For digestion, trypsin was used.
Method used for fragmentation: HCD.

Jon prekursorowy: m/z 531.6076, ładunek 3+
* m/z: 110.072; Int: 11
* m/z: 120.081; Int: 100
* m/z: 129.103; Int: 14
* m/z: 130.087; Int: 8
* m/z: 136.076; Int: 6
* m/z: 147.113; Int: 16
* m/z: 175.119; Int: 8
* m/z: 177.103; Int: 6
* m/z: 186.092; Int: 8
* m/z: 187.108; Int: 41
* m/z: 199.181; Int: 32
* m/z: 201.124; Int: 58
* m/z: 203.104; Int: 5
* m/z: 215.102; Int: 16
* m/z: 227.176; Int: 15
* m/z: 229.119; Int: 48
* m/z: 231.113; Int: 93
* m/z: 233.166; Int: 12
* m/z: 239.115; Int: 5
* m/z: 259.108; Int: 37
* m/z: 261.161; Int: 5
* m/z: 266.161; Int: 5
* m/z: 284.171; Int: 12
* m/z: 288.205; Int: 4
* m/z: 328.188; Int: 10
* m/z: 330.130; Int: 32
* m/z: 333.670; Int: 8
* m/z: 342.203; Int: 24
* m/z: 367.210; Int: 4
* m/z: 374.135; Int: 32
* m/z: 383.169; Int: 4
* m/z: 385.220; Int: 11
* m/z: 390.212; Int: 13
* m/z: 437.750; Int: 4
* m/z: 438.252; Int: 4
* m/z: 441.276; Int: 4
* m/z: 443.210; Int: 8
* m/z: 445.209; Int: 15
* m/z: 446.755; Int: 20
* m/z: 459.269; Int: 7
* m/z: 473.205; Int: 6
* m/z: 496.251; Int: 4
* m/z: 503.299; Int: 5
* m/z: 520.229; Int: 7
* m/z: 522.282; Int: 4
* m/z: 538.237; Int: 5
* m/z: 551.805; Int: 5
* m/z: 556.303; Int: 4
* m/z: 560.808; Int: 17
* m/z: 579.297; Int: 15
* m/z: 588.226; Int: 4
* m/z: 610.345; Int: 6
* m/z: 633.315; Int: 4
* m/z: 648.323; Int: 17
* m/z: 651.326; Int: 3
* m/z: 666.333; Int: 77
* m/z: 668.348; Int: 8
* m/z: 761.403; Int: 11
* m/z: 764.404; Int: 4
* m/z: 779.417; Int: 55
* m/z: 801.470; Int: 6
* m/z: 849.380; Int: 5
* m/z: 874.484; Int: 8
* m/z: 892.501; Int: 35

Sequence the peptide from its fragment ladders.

Since the precursor at m/z 531.6076 has charge 3+, its neutral mass is 1591.801 Da.

y ions read from the C-terminal end; the starting point is water plus a proton (19.018):
y1 147.113: +128.095 = K
y2 284.171: +137.058 = H
y3 385.220: +101.049 = T
y4 522.282: +137.062 = H
y5 579.297: +57.015 = G
y6 666.333: +87.036 = S
y7 779.417: +113.084 = L/I
y8 892.501: +113.084 = L/I
What is left from the last y ion to MH+: 700.31 = a gap, left open

Reading from the N-terminal end, the b series starts at a proton (1.007):
b2 259.108: +258.101 = perhaps E + E
b3 374.135: +115.027 = D
b4 473.205: +99.070 = V
b5 588.226: +115.021 = D

Joining the ladders at b 588.226 and y 892.501: 113.09 = L/I

Together the steps give <258.101>DVDLLLSGHTHK, with each open stretch written as its mass. L stands for leucine or isoleucine, which have the same mass.

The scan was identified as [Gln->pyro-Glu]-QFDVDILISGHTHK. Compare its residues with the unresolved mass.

The gap of 258.101 is [Gln->pyro-Glu]-QF, calculated 258.100.
Its calculated mass is 1591.799 Da, and the precursor gives 1591.801.

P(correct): 0.99
Peak identities: {"110.07": "imm(H)", "120.08": "imm(F)", "129.10": "y1-18", "130.09": "y1-17", "147.11": "y1", "187.11": "int DV-28", "199.18": "int IL-28", "201.12": "int IS", "215.10": "int DV", "227.18": "int IL", "229.12": "int DI", "231.11": "a2", "239.12": "int HT", "259.11": "b2", "266.16": "y2-18", "284.17": "y2", "328.19": "int VDI", "330.13": "int DVD", "333.67": "y6^2", "342.20": "int DIL", "367.21": "y3-18", "374.14": "b3", "383.17": "int SGHT", "385.22": "y3", "390.21": "y7^2", "437.75": "y8-18^2", "438.25": "y8-18^2 13C", "445.21": "a4", "446.76": "y8^2", "473.21": "b4", "503.30": "y9^2", "522.28": "y4", "551.81": "y10-18^2", "560.81": "y10^2", "579.30": "y5", "588.23": "b5", "610.35": "y11^2", "648.32": "y6-18", "666.33": "y6", "761.40": "y7-18", "779.42": "y7", "874.48": "y8-18", "892.50": "y8"}